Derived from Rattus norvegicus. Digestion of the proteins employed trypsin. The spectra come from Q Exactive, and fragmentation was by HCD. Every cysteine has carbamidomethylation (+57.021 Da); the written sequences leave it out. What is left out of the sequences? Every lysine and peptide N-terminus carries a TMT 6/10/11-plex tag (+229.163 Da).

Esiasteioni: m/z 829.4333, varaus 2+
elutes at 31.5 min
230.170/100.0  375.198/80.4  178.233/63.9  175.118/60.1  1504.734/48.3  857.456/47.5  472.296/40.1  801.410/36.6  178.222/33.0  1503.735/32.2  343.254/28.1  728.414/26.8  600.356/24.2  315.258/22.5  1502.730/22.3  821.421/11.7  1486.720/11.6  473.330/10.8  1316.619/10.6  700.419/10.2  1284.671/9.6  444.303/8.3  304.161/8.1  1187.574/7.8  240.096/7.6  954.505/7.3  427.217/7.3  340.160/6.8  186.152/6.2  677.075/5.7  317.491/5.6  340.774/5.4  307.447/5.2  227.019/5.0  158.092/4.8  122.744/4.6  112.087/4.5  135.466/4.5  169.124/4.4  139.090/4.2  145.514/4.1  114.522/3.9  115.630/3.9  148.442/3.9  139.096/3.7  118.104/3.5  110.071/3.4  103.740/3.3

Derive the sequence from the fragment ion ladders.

The neutral mass is 1656.852 Da for the 2+ precursor at m/z 829.4333.

Beginning at water plus a proton (19.018), read the y ions from the C-terminus:
y1 175.118: +156.100 = R
y2 304.161: +129.043 = E
y3 375.198: +71.037 = A
y? 801.410: +426.212 = an unread stretch
Last y ion to whole peptide (MH+): 856.45 = an unread stretch

Series: b; read from: N-terminus; start: a proton (1.007):
b1 343.254: +342.247 = L/I with the terminal +229.16
b2 472.296: +129.042 = E
b3 600.356: +128.060 = Q
b4 728.414: +128.058 = Q
b5 857.456: +129.042 = E
b6 954.505: +97.049 = P

Across the two ladders, b 954.505 to the complement of y 375.198: 329.16 = an unread stretch

So far the sequence reads LEQQEP[329.16]AER, with masses in place of the unread parts. Leu and Ile weigh the same, so both are written L.

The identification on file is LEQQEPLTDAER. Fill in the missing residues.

The gap of 329.16 is LTD, calculated 329.159.
Calculated mass 1656.852 Da; observed 1656.852 Da.

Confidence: 99%
Labelled peaks:
175.118,y1
304.161,y2
375.198,y3
801.410,y7
343.254,b1
472.296,b2
600.356,b3
728.414,b4
857.456,b5
954.505,b6
158.092,y1-NH3
315.258,a1
444.303,a2
700.419,a4
427.217,int. PLTD
112.087,imm(R-NH3)
230.170,cleaved tag